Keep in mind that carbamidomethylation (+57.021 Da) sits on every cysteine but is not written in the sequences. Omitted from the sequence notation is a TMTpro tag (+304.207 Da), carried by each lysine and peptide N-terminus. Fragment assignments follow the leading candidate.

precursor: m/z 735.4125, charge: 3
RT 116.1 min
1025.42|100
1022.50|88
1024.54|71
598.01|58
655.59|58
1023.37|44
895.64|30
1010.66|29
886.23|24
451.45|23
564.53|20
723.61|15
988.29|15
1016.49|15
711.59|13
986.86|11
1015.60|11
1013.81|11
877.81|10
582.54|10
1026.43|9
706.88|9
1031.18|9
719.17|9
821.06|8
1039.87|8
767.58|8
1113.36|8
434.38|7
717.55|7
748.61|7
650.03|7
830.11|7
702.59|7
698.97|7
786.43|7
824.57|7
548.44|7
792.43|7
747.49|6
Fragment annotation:
451.45 y1
564.53 y2
711.59 y3
548.44 y6(2+)
598.01 y7(2+)
655.59 y8(2+)
886.23 y13(2+)
434.38 b1
723.61 b4
895.64 b6
1010.66 b7
747.49 b11(2+)
821.06 b12(2+)
Best match: EAFAGDDVIRDFLK
Posterior probability: 99%
Modifications: only the fixed ones | Formula: C88[13C]14H160N20[15N]4O29 | Monoisotopic mass: 2203.2134 Da | Precursor mass error: +1.0 ppm | Matched intensity: 37% | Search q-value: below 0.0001 | Neutral mass: 2203.216 Da | Order taken from the database: A2-A4, G5-D6, I9-D11

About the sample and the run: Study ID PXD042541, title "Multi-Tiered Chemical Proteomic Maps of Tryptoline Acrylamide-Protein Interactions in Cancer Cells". Sample origin: Homo sapiens. Experimental condition: strain: Ramos; material: cells. Cleaved with trypsin. Fragmentation was done with CID. Low-resolution MS/MS; allow 0.5 m/z on fragment masses.